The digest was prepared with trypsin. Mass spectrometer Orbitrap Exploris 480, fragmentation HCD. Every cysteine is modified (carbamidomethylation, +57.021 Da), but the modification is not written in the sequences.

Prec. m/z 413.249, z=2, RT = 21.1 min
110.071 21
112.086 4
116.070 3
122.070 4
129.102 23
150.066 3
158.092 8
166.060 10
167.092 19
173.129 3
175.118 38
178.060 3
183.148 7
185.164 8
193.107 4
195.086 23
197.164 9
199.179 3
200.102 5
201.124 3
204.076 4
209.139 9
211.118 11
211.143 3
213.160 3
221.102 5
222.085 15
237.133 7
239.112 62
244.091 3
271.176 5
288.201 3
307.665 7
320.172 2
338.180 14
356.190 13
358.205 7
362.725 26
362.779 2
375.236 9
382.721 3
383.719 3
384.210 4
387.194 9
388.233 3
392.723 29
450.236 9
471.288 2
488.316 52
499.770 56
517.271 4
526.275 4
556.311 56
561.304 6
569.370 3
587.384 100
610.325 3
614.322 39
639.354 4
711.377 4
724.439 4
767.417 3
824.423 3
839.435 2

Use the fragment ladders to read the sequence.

The precursor's neutral mass is 824.483 Da, given m/z 413.249 and charge 2+.

The y-ion series, read from the C-terminus, with a start of 19.018 (water plus a proton):
y1 175.118: +156.100 = R
y2 288.201: +113.083 = L/I
y3 375.236: +87.035 = S
y4 488.316: +113.080 = L/I
y5 587.384: +99.068 = V
y6 724.439: +137.055 = H
Gap between the last y ion and the whole peptide (MH+): 101.05 = T

b series from the N-terminal end, starting value H+ (1.007):
b2 239.112: +238.105 = a gap that may be H + T (this step gives no order)
b3 338.180: +99.068 = V

The spectrum is assigned to THVISIR, calculated mass 824.487 Da. The mass differences alone cannot distinguish L from I.

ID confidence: 99%
Peaks accounted for:
110.071 → immonium H
112.086 → immonium R-NH3
158.092 → y1-NH3
173.129 → internal IS-CO
175.118 → y1
185.164 → internal VI-CO
201.124 → internal IS
209.139 → internal HV-CO
211.118 → a2
213.160 → internal VI
221.102 → b2-H2O
237.133 → internal HV
239.112 → b2
271.176 → y2-NH3
288.201 → y2
320.172 → b3-H2O
338.180 → b3
358.205 → y3-NH3
362.725 → y6++
375.236 → y3
471.288 → y4-NH3
488.316 → y4
569.370 → y5-H2O
587.384 → y5
724.439 → y6